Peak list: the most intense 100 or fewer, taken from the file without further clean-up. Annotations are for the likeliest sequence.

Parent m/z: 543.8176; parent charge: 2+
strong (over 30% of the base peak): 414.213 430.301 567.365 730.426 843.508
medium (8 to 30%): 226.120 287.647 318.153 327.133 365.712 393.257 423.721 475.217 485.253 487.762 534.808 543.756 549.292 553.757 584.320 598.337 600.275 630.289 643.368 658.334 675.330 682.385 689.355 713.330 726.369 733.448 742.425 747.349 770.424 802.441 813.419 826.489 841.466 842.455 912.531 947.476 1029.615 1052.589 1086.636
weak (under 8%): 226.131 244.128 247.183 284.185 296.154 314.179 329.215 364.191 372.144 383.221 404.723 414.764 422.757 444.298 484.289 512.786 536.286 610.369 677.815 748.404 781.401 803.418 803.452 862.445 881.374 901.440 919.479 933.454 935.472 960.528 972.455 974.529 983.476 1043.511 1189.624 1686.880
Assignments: y4 (430.301) | y5 +H (567.365) | y5 2+ (284.185) | y6 +Y (730.426) | y6 2+ (365.712) | y7 +L (843.508) | y9 +SV (1029.615) | b3 +GSV (244.128) | b7 (770.424) | b8 +A (841.466) | y7-NH3 (826.489) | b3-H2O (226.120) | a7 (742.425) | precursor-H2O 2+ (534.808) | precursor (1086.636) | LYH internal (414.213) | YHLA internal (485.253)
Proposed sequence: GSVLYHLAVK
Estimated confidence: 99%
Elemental formula: C51H83N13O13; Error: -2.5 ppm; Share of listed intensity explained: 44%; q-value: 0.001; Neutral mass: 1085.621 Da

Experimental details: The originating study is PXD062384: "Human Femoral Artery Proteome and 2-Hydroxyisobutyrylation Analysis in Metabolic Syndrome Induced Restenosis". The specimen is from Homo sapiens. Digested with trypsin. Analysis was carried out on timsTOF Pro. These are deconvoluted peaks, so an ion of higher charge, the precursor included, can appear at its 1+ m/z.